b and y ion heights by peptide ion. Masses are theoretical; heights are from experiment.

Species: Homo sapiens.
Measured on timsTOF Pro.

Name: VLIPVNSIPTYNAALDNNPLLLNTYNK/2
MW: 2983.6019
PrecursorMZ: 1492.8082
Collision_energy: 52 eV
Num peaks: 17
261.156 8 y2
423.297 18 b4
522.365 20 b5
525.267 44 y4
636.408 46 b6
639.310 100 y5
723.440 42 b7
752.394 40 y6
836.524 68 b8
865.478 29 y7
933.577 45 b9
1075.615 37 y9
1197.688 8 b11
1303.700 20 y11
1418.727 23 y12
1453.805 31 b14
1531.812 25 y13

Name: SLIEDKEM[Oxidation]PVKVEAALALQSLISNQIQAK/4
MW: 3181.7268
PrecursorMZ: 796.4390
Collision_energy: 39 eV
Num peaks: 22
201.123 23 b2
218.150 51 y2
346.208 8 y3
443.250 54 b4
459.293 47 y4
530.255 44 b9++
558.277 53 b5
587.351 56 y5
615.346 74 y11++
701.394 35 y6
788.426 40 y7
793.411 29 b14++
828.929 39 b15++
885.471 100 b16++
901.510 34 y8
920.990 72 b17++
962.450 20 b8
977.532 8 b18++
1014.594 8 y9
1062.623 17 y20++
1101.626 8 y10
1229.685 18 y11

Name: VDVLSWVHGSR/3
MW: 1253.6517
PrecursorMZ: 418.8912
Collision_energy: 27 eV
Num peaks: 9
314.171 65 b3
319.172 100 y3
371.193 38 y6++
414.709 70 y7++
456.231 92 y4
555.300 48 y5
741.379 42 y6
828.411 75 y7
941.495 27 y8